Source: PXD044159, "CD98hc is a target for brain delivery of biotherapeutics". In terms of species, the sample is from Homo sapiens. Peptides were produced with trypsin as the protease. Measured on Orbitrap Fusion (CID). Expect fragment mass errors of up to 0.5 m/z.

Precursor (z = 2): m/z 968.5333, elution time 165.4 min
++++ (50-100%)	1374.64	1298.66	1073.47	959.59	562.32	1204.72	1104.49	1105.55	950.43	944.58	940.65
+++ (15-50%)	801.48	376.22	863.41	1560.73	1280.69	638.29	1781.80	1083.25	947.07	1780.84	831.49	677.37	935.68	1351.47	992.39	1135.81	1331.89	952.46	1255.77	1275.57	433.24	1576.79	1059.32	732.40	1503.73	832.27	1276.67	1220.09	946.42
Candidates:
1. (tmt)-IQNFVLEWDEGK(tmt), confident, 99%
PTMs: a TMT 6/10/11-plex tag on the N-terminus and a TMT 6/10/11-plex tag on K12
Elemental formula: C84[13C]8H140N18[15N]2O25
Calculated mass: 1935.0508 Da
Share of listed intensity explained: 47%
Protein's organism: Homo sapiens
Observed mass: 1935.052 Da
Order taken from the database: I1-F4
Peak labels:
m/z 1374.64: b9
m/z 1073.47: b7
m/z 959.59: parent-H2O++
m/z 562.32: y3
m/z 1204.72: y8
m/z 1105.55: y7
m/z 944.58: b6
m/z 376.22: y1
m/z 863.41: y5
m/z 1560.73: b11
m/z 831.49: b5
m/z 677.37: y4
m/z 992.39: y6
m/z 433.24: y2
m/z 732.40: b4
m/z 1503.73: b10